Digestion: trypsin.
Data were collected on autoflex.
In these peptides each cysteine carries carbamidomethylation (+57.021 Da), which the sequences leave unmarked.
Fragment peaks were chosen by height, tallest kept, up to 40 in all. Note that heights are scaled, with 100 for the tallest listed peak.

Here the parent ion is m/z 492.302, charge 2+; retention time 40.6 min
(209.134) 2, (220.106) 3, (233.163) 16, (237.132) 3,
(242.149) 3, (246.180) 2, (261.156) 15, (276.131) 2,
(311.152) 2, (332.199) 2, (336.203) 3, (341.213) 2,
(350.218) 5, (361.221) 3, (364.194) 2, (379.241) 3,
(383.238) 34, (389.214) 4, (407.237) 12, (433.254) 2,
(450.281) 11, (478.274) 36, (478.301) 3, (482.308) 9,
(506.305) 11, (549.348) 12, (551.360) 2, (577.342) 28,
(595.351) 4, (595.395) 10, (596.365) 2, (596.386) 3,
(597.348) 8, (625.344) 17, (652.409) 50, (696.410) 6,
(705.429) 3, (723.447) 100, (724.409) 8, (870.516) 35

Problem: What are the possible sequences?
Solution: LFAGLVHVK
Probability correct: 99%

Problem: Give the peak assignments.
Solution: y(7) 723.447; y(6) 652.409; y(8) 870.516; y(3) 383.238; a(2) 233.163; b(2) 261.156; internal GLVH 407.237; y(5) 595.395; y(4) 482.308; internal LVH 350.218; b(4) 389.214; internal VHV 336.203; internal AGL 242.149; internal VH 237.132; a(4) 361.221; internal FAG 276.131; y(2) 246.180; internal AGLV 341.213; b(3) 332.199

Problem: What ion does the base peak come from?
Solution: m/z 723.447 is assigned as y(7), that is, the last 7 residues (AGLVHVK), charge 1+.

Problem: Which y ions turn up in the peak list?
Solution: y2, y3, y4, y5, y6, y7 and y8.